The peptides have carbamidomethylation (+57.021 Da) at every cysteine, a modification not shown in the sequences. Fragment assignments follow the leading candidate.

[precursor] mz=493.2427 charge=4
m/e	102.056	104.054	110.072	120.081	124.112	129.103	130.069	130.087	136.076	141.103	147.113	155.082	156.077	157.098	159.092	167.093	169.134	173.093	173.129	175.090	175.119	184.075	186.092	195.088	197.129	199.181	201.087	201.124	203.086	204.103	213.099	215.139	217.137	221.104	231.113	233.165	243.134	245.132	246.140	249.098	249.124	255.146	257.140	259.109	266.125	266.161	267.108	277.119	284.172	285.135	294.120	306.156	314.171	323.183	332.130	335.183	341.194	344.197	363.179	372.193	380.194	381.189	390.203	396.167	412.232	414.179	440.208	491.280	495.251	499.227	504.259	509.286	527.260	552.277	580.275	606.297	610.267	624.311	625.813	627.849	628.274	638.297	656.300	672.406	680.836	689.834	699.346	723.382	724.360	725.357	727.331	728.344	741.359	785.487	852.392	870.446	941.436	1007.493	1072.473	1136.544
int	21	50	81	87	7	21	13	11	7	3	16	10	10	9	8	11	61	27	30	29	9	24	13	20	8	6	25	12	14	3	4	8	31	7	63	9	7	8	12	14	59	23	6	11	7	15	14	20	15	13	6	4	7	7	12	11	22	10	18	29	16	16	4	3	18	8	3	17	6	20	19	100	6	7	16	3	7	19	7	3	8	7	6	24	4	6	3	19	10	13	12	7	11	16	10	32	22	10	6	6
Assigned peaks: {"102.06": "a1", "104.05": "immonium M", "110.07": "immonium H", "120.08": "immonium F", "129.10": "y1-H2O", "130.09": "y1-NH3", "147.11": "y1", "167.09": "int. GH-CO", "173.09": "int. AE-CO", "175.09": "int. MA-CO", "195.09": "int. GH", "201.09": "int. AE", "203.09": "int. MA", "215.14": "int. EI-CO", "217.14": "int. LM-CO", "243.13": "int. EI", "245.13": "int. LM", "249.10": "int. EH-H2O", "249.12": "a2", "255.15": "y5++", "257.14": "int. HF-CO", "259.11": "b2-H2O", "266.13": "int. AGH", "266.16": "y2-H2O", "267.11": "int. EH", "277.12": "b2", "284.17": "y2", "285.14": "int. HF", "314.17": "int. AEI", "323.18": "y3-H2O", "332.13": "int. MAE", "341.19": "y3", "363.18": "int. PAGH", "372.19": "b3-H2O", "380.19": "int. IEH", "390.20": "b3", "396.17": "int. EHF-H2O", "412.23": "y4", "414.18": "int. EHF", "495.25": "y9-H2O++", "499.23": "int. HFVD", "504.26": "y9++", "509.29": "y5", "527.26": "int. IEHF", "606.30": "y6-H2O", "624.31": "y6", "680.84": "y12-H2O++", "689.83": "y12++", "723.38": "y7", "725.36": "y13++", "870.45": "y8", "1007.49": "y9", "1136.54": "y10"}
Matches:
1. EFLMAEIEHFVDPAGHK (99%)
Modified residues: none; Molecular formula: C90H132N22O26S; Calculated mass: 1968.9404 Da; Precursor mass error: +0.7 ppm; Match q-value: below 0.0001; Taxon: Neurospora crassa; Precursor neutral mass: 1968.942 Da; Order not fixed by the main ion series: E1-F2, E6-I7

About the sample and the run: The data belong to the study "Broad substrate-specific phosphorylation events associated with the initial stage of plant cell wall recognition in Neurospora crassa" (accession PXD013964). The biological material was derived from Neurospora crassa. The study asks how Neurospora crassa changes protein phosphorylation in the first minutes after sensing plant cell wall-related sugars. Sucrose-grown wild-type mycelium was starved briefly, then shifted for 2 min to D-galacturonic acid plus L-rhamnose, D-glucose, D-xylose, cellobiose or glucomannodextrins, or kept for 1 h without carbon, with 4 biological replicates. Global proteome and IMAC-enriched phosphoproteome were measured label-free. Proteolysis: trypsin. Source instrument: Q Exactive.